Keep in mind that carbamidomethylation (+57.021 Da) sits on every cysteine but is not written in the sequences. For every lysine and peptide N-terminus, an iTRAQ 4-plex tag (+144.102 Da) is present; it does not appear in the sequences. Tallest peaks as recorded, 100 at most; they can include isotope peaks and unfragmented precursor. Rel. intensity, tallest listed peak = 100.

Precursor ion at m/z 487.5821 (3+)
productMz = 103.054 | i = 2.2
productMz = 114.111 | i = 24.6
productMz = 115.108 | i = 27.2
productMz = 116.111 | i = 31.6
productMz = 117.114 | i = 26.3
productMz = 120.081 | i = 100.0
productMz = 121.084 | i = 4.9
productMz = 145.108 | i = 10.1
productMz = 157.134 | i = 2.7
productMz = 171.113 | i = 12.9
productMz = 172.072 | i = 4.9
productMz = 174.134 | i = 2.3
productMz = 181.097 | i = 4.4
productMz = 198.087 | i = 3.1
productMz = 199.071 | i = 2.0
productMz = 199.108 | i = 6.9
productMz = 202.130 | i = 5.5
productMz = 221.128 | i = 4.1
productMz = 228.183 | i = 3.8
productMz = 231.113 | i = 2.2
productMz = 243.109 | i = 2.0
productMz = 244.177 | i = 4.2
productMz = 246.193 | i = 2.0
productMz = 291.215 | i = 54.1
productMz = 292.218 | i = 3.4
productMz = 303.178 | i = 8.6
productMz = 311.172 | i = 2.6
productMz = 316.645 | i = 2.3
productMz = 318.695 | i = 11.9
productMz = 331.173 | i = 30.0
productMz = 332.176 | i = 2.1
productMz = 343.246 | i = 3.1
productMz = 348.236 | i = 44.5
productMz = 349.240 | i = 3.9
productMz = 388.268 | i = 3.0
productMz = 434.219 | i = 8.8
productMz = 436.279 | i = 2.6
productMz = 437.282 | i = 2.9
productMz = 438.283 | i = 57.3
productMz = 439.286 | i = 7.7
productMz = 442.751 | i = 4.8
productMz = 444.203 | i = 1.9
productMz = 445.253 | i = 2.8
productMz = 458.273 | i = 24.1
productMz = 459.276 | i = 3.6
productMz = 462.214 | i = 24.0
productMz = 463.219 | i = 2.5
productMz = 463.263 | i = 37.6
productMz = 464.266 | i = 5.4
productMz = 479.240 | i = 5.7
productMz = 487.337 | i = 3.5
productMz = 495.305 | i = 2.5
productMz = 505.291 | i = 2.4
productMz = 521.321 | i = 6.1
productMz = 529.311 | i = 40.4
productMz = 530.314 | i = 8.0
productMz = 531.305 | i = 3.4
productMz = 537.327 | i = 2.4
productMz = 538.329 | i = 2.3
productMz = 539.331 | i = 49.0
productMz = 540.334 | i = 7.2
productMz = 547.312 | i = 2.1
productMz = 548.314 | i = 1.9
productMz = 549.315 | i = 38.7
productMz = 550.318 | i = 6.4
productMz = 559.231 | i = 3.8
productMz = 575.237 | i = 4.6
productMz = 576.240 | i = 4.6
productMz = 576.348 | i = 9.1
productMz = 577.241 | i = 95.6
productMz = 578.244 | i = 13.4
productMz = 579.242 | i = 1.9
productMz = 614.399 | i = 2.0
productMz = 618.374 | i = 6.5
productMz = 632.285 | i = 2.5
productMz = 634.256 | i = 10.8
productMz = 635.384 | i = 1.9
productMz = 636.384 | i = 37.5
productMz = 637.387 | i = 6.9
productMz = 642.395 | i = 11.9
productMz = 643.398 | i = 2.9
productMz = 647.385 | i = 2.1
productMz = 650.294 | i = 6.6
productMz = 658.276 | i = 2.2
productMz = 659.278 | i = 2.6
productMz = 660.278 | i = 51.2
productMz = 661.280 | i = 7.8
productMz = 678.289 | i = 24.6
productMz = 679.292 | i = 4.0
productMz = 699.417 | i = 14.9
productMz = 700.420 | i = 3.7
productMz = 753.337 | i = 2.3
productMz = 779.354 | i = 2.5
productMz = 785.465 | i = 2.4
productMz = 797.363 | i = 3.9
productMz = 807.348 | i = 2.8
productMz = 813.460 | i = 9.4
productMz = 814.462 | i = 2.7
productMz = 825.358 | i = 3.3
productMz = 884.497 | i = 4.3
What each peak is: {"114.11": "tag reporter", "115.11": "tag reporter", "116.11": "tag reporter", "117.11": "tag reporter", "120.08": "imm F", "121.08": "imm F 13C", "145.11": "tag ion", "171.11": "internal PT-CO", "174.13": "a(1)", "181.10": "internal PT-H2O", "199.11": "internal PT", "202.13": "b(1)", "291.22": "y(1)", "292.22": "y(1) 13C", "303.18": "a(2)", "318.70": "y(4)(2+)", "331.17": "b(2)", "332.18": "b(2) 13C", "434.22": "a(3)", "438.28": "y(2)", "439.29": "y(2) 13C", "442.75": "y(6)(2+)", "444.20": "b(3)-H2O", "462.21": "b(3)", "463.22": "b(3) 13C", "521.32": "y(3)-H2O", "539.33": "y(3)", "540.33": "y(3) 13C", "559.23": "b(4)-H2O", "577.24": "b(4)", "578.24": "b(4) 13C", "579.24": "b(4) 13C2", "618.37": "y(4)-H2O", "636.38": "y(4)", "637.39": "y(4) 13C", "650.29": "a(5)", "660.28": "b(5)-H2O", "661.28": "b(5)-H2O 13C", "678.29": "b(5)", "679.29": "b(5) 13C", "797.36": "a(6)", "807.35": "b(6)-H2O", "825.36": "b(6)", "884.50": "y(6)"}
Matches:
1. GEMDTFPTFK: 99%
Mods: only the fixed ones
Formula: C61[13C]6H101N13[15N]2O19S
Error: -1.1 ppm
Bonds covered: 9 of 9
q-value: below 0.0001
Protein match: ATP synthase peripheral stalk subunit F6, mitochondrial (Atp5pf, P97450)
Position in protein: 85-94
Protein's organism: Mus musculus
Stretches of unproven order: none

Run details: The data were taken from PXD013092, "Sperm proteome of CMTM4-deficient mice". The biological source of the sample is Mus musculus. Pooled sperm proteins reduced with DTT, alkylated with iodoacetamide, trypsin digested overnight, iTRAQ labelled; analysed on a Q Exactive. Experimental condition: material: sperm; itraq mix: Cmtm4 knockout and wild type. Proteins were subjected to digestion with trypsin. Tandem mass spectra were obtained on Q Exactive.